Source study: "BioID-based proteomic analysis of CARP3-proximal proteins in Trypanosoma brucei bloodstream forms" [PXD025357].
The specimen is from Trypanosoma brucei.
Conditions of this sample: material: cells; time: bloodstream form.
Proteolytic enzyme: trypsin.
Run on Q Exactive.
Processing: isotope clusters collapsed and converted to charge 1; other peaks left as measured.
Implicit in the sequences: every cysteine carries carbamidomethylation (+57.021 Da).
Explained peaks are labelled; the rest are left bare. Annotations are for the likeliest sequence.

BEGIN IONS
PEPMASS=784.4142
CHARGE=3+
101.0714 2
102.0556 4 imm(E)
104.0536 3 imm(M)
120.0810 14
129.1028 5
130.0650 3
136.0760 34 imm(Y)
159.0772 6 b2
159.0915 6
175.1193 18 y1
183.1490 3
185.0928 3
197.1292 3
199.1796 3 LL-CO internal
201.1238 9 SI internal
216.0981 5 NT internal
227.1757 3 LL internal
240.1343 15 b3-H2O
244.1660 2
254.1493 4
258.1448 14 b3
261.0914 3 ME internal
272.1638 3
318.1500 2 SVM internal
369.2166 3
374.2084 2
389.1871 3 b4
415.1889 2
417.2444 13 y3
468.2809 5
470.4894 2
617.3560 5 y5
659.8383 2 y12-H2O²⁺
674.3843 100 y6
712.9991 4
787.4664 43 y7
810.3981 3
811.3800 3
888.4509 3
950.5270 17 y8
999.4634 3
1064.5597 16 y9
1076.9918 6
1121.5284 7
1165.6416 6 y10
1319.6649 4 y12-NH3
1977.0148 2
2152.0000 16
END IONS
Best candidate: ASVMELGTLLGNTNYLGSIIER
Certainty: confident, 99%
Chemical formula: C102H171N27O34S | Monoisotopic mass: 2350.2202 Da | Precursor mass error: +0.2 ppm | Matched intensity: 75% | Bond coverage: 11 of 21 | Protein match: Dynein heavy chain, putative (Tb03.27F10.490, Q57WX6) | Location: 1702-1723 | Measured neutral mass: 2350.221 Da | Residues the ladder does not order: A1-S2, E5-N12, S18-I19, I20-E21